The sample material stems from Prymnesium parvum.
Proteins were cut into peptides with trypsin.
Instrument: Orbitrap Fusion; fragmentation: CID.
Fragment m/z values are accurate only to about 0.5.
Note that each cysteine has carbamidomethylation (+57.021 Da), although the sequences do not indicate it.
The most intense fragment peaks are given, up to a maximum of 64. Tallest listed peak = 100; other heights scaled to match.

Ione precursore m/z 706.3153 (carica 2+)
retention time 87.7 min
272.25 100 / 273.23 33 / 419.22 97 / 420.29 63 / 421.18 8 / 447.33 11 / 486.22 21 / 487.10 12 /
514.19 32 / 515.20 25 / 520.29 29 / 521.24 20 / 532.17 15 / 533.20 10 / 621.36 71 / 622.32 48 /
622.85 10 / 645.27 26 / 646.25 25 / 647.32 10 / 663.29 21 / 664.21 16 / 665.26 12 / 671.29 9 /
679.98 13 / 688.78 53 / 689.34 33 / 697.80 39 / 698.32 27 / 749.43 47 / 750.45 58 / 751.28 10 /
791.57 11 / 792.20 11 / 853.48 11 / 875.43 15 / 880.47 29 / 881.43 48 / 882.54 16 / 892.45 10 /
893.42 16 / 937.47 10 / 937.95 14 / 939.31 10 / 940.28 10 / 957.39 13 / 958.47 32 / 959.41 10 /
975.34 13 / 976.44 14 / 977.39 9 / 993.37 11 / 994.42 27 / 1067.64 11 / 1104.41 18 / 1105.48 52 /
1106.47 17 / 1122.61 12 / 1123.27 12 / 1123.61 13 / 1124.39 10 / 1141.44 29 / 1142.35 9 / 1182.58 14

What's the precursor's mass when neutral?
From (m/z − 1.00728) × 2 we get 1410.616 Da.

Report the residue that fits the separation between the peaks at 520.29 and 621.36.
The gap comes to 101.07. The residue that fits is threonine (T), residue mass 101.05.

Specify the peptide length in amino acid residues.
11 amino acid residues.

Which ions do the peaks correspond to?
* 272.25 = y2
* 419.22 = y3
* 520.29 = y4
* 621.36 = y5
* 749.43 = y6
* 880.47 = y7
* 532.17 = b4
* 663.29 = b5
* 892.45 = b7
* 993.37 = b8
* 514.19 = b4-H2O
* 645.27 = b5-H2O
* 875.43 = b7-NH3
* 975.34 = b8-H2O
* 976.44 = b8-NH3
* 697.80 = p-H2O²⁺
* 977.39 = b8-NH3 13C

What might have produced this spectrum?
ETDWMQTTFPR [0.99]

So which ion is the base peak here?
It is y2 at m/z 272.25: the last 2 residues (PR), charge 1+.

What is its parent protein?
Inorganic diphosphatase (AB1Y20_015178, A0AB34JZM8), residues 443 to 453.